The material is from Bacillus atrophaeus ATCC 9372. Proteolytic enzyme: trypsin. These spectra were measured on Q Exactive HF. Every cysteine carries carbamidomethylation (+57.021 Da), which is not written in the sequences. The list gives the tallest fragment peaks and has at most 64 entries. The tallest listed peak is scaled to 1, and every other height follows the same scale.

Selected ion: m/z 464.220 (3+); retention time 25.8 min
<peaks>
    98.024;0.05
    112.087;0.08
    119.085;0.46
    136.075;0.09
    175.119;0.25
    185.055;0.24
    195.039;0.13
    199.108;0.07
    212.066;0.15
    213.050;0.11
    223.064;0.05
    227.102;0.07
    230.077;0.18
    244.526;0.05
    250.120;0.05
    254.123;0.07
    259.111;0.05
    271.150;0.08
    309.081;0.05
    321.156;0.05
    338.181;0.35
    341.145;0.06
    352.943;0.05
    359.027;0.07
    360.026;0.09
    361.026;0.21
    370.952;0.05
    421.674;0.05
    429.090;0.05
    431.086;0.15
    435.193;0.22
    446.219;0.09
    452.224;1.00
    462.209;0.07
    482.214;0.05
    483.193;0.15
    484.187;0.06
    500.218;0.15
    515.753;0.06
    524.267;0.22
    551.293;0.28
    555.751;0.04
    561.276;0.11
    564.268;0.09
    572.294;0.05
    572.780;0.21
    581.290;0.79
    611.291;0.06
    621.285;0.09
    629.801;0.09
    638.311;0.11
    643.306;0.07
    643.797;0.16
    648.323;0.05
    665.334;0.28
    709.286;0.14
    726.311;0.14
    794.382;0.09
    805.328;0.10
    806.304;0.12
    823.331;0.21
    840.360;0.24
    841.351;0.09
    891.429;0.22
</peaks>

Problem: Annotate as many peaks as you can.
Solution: imm R-NH3 at 112.087, imm Y at 136.075, y_1 at 175.119, internal-PE-CO at 199.108, b_2-H2O at 212.066, b_2-NH3 at 213.050, internal-PE at 227.102, b_2 at 230.077, internal-NR at 271.150, y_2-NH3 at 321.156, y_2 at 338.181, internal-PEN at 341.145, y_3-NH3 at 435.193, y_7 2+ at 446.219, y_3 at 452.224, b_4-H2O at 482.214, b_4-NH3 at 483.193, b_4 at 500.218, y_8-NH3 2+ at 515.753, y_8 2+ at 524.267, y_4 at 551.293, y_9-H2O 2+ at 572.294, y_9-NH3 2+ at 572.780, y_9 2+ at 581.290, y_10-NH3 2+ at 629.801, y_10 2+ at 638.311, y_5 at 665.334, b_6-NH3 at 709.286, b_6 at 726.311, y_6 at 794.382, b_7-NH3 at 823.331, b_7 at 840.360, y_7 at 891.429

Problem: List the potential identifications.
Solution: DNNRPENVNYR
Chance of being right: 0.99

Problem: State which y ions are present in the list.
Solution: y1, y2, y3, y4, y5, y6, y7, y8, y9 and y10.

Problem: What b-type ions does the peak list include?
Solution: b2, b4, b6 and b7.